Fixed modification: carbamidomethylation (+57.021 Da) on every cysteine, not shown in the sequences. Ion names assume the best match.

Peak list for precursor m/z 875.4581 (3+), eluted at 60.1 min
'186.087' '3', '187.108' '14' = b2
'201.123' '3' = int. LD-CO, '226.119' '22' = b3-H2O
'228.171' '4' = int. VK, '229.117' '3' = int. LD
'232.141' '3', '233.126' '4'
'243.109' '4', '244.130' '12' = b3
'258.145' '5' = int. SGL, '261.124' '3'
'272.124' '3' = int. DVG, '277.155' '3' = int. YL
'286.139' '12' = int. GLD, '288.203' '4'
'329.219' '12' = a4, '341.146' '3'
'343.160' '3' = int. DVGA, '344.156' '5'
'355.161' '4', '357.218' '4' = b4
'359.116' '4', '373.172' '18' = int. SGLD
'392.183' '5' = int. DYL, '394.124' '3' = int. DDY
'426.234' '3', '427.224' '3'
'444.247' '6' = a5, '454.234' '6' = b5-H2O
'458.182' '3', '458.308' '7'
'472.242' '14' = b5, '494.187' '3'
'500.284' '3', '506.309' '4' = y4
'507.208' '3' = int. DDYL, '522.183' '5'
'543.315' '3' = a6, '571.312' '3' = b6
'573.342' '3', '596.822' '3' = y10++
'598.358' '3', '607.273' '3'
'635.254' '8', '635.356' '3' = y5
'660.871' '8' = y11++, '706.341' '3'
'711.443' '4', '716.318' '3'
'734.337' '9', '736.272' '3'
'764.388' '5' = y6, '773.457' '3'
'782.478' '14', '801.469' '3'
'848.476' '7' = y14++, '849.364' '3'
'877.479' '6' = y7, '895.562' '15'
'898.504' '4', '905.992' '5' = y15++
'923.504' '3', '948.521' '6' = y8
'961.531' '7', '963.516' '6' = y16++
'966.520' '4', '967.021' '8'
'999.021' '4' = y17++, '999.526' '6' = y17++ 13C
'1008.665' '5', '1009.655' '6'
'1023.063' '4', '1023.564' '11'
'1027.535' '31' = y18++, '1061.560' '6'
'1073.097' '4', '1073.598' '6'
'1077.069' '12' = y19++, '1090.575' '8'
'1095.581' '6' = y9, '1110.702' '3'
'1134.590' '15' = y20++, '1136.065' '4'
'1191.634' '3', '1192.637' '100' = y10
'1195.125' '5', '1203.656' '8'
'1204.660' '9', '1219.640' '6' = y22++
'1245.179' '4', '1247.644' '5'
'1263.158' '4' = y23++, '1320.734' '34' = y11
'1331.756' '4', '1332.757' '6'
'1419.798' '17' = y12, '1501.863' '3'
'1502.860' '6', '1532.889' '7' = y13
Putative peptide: VSGLDVGADDYLVKPFALEELFAR
Confidence: secure, 99%
Theoretical neutral mass: 2623.3534 Da
Protein: Transcriptional regulatory protein (FRAAL1850, Q0RPN0)
Residues: 95-118
Organism: Frankia alni
Order not shown by the fragments: L21-R24
Likely co-fragmented peptide: MLPYWYDAIVPDLR, charge 2, m/z 876.45; its peaks: 288.203 (y2), 500.284 (y4), 898.504 (y8), 1061.560 (y9), 1247.644 (y10)

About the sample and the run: This one is from Frankia alni ACN14a. Recorded for this sample: strain: ACN14a. The protein sample was treated with trypsin for digestion. Instrument | Q Exactive.